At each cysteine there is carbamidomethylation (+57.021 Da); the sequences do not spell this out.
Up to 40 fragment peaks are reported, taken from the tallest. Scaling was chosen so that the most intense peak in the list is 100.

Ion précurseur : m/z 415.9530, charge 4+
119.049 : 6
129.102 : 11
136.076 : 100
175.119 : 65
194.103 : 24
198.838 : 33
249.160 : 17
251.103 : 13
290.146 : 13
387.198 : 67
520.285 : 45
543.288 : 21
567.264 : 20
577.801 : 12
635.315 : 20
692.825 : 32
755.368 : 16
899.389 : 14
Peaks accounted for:
175.119	y1
290.146	y2
387.198	y3
194.103	y3(2+)
543.288	y5
755.368	y7
520.285	y9(2+)
577.801	y10(2+)
635.315	y11(2+)
692.825	y12(2+)
249.160	a2
136.076	imm Y
Likeliest peptide: IYDDDKRPDGVPDR
Match confidence: 0.99
Calculated monoisotopic mass: 1659.7853 Da
Precursor error: -1.4 ppm
Explained intensity: 82%
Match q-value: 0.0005
Protein: RCG36811 (rCG_36811, A6JSD6)
Neutral mass: 1659.783 Da
Residues the ladder does not order: I1-Y2, K6-R7, P8-D9, G10-V11

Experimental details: Sample: Rattus norvegicus. Enzymatic digestion was performed using trypsin.